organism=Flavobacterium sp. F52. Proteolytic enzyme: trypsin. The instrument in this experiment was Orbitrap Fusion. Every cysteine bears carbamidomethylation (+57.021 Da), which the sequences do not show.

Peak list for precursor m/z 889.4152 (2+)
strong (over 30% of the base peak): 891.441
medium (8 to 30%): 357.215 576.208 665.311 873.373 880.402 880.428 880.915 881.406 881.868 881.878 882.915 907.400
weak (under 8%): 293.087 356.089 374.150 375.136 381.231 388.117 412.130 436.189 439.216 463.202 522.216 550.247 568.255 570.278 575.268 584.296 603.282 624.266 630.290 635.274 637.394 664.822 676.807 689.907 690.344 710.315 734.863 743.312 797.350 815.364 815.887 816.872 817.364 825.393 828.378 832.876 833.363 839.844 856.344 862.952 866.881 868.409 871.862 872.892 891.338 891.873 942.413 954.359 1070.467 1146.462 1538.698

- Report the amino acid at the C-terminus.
  It is lysine (K).

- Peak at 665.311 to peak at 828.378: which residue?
  Observed difference: 163.067. Matching residue: tyrosine (Y). Residue mass: 163.063.

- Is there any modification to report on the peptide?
  The answer is no.

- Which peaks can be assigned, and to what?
  b3	357.215
y3	439.216
y7-NH3 2+	463.202
y4-H2O	550.247
y4	568.255
y5	665.311
b6-H2O	690.344
b12-NH3 2+	743.312
y6	828.378
y13 2+	832.876
prec-H2O 2+	880.402
prec-NH3 2+	880.915
y7	942.413
y8	1070.467

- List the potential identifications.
  IKDYSTQNYPEYEK
How sure: 0.99
Competing matches: -

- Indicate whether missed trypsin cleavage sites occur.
  1 missed, following K2.

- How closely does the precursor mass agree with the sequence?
  Theory gives m/z 889.4176; the error is then -2.7 ppm.

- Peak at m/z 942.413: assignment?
  At m/z 942.413: y7, corresponding to the last 7 residues (NYPEYEK), charge 1+.